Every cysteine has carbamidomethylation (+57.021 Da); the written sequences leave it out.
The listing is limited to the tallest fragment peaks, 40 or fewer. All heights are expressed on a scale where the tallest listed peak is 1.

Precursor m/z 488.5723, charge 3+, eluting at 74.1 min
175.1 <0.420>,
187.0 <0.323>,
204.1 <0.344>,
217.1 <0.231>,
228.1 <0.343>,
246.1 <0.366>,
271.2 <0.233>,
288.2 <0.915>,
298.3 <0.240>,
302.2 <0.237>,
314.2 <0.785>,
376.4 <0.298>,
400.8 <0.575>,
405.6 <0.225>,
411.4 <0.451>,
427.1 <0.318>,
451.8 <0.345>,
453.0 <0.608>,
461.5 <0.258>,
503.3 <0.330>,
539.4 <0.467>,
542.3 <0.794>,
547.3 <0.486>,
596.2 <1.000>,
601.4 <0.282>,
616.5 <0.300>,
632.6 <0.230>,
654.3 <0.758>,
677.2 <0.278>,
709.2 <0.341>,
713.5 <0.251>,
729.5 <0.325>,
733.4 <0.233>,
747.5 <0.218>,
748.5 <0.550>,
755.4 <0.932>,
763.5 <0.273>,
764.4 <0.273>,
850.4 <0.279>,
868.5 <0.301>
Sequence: HLCGQLTDYATGK (prob. 0.99)
Mods: only the fixed ones
Formula: C62H98N18O21S
Precursor mass error: +5.2 ppm
Explained intensity: 26%
Bonds covered: 6 of 12
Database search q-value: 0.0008
Measured neutral mass: 1462.695 Da
Order taken from the database: H1-Q5, A10-T11, G12-K13
Assignments: {"y2": 204.1, "y4": 376.4, "b7^2": 405.6, "y5": 539.4, "b5": 596.2, "y6": 654.3, "y7": 755.4, "y8": 868.5}

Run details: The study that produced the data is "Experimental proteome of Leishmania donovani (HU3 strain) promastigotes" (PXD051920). Organism of origin: Leishmania donovani. Sample details: strain: HU3; material: promastigote cells; time: mid-logarithmic growth phase; medium: RPMI with 10% fetal bovine serum and hemin. Digestion enzyme: trypsin. The instrument was LTQ Orbitrap Velos. MS2 resolution: low (0.5 m/z tolerance).